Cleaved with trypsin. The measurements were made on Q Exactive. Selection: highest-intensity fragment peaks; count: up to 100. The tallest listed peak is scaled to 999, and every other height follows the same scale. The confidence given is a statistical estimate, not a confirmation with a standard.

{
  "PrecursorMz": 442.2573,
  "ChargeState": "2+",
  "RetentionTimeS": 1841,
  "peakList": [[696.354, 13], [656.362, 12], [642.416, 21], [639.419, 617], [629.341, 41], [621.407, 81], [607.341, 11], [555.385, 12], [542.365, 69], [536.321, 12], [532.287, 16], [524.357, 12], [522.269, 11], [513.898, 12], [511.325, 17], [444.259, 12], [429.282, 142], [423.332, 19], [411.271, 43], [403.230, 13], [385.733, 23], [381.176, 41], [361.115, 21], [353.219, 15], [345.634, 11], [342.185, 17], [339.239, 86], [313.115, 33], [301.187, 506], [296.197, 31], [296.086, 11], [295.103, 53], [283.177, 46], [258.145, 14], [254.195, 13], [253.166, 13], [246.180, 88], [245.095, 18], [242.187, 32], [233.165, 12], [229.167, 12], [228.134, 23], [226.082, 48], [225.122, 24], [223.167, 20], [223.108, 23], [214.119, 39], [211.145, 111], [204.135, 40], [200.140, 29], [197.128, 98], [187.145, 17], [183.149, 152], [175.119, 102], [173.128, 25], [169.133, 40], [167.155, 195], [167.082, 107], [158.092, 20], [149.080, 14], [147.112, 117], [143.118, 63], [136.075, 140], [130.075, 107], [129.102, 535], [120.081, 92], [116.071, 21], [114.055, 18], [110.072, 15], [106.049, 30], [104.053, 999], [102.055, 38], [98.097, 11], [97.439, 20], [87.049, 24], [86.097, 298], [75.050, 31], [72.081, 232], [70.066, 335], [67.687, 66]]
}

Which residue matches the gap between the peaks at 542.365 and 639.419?
A residue mass of 97.053, that of proline (P), matches the observed gap of 97.054.

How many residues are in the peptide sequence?
8 residues long.

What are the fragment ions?
mz,ion
147.112,y1+ +K
204.135,y2+ +G
301.187,y3+ +P
429.282,y4+ +K
542.365,y5+ +I
639.419,y6+ +P
385.733,y7++ +M
114.055,b1+ +[Acetyl]-A
245.095,b2+ +M
129.102,y1-H2O+
283.177,y3-H2O+
411.271,y4-H2O+
183.149,int. PI-CO
211.145,int. PI
242.187,int. IK
339.239,int. PIK
342.185,int. MPI
70.066,imm P
86.097,imm L/I
104.053,imm M

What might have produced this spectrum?
[Acetyl]-AMPIKPGK
Estimated probability: 99%
Next best: -

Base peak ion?
Peak at m/z 104.053, assigned imm M: the immonium ion of methionine.